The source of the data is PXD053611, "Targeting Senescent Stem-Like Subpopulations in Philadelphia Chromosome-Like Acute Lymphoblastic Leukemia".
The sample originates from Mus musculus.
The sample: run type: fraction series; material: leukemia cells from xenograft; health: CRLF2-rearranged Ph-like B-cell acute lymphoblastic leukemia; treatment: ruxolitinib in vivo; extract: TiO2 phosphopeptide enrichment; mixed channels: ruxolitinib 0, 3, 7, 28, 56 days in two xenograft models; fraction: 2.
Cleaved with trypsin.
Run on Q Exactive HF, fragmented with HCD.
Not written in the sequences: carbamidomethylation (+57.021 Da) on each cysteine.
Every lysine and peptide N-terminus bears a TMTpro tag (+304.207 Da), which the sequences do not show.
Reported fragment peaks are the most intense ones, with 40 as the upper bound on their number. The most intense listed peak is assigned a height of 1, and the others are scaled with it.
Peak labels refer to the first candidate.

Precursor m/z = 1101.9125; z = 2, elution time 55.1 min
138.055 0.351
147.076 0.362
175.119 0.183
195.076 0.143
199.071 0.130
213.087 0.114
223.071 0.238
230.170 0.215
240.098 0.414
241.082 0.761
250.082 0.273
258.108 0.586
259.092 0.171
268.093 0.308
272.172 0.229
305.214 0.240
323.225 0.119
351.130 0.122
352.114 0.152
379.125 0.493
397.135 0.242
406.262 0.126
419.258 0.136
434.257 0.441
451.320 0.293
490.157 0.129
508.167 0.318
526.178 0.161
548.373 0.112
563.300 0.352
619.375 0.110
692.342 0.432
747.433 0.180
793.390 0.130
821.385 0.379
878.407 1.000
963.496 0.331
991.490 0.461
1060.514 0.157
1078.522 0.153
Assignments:
| m/z | ion |
|---|---|
| 147.076 | y1 |
| 258.108 | y2-H2O |
| 259.092 | y2-NH3 |
| 305.214 | whole tag |
| 406.262 | a1 |
| 434.257 | b1 |
| 563.300 | b2 |
| 692.342 | b3 |
| 793.390 | a4 |
| 821.385 | b4 |
| 878.407 | b5 |
| 963.496 | a6 |
| 991.490 | b6 |
| 1060.514 | b7-H2O |
| 1078.522 | b7 |
Top hit: EEEEGISQES(+79.97)S(+79.97)EEEQ
Posterior probability: 90%
Other candidates: EEEEGIS(+79.97)QESS(+79.97)EEEQ (confidence 5%)
PTMs: phosphorylation on S10 and phosphorylation on S11
Formula: C75[13C]7H130N18[15N]2O46P2
Cleavages seen: 8 of 14
Measured neutral mass: 2201.810 Da
Stretches of unproven order: Q8-E14